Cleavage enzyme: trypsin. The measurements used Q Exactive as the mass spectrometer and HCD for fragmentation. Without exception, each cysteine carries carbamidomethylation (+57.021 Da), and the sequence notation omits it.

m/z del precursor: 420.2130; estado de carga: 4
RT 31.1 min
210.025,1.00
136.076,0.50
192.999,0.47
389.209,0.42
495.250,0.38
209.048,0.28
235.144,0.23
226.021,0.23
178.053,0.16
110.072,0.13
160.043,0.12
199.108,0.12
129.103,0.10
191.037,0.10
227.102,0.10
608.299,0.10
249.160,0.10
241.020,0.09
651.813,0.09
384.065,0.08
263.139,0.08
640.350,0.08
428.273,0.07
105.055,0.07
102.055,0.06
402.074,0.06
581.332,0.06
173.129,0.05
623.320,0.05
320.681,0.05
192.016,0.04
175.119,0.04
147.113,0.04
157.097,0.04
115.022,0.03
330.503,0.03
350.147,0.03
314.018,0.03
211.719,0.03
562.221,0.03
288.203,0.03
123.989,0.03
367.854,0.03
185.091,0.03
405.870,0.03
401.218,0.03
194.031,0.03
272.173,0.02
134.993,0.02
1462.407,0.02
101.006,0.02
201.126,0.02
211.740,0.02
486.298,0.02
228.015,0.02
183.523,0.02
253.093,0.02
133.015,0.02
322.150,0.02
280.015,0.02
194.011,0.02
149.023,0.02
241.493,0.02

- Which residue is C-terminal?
  Arginine (R).

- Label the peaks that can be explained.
  102.055 immonium E | 110.072 immonium H | 136.076 immonium Y | 175.119 y1 | 235.144 a2 | 263.139 b2 | 272.173 y2 | 320.681 y5++ | 330.503 y8+++ | 350.147 PDH internal | 389.209 y6++ | 405.870 y10+++ | 428.273 y3 | 495.250 y8++ | 608.299 y10++ | 640.350 y5 | 651.813 y11++

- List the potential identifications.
  VYLSPEPDHPDRPR, near certain, 99%

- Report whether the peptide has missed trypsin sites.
  None were missed.

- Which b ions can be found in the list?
  b2.

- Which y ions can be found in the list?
  y1, y2, y3, y5, y6, y8, y10 and y11.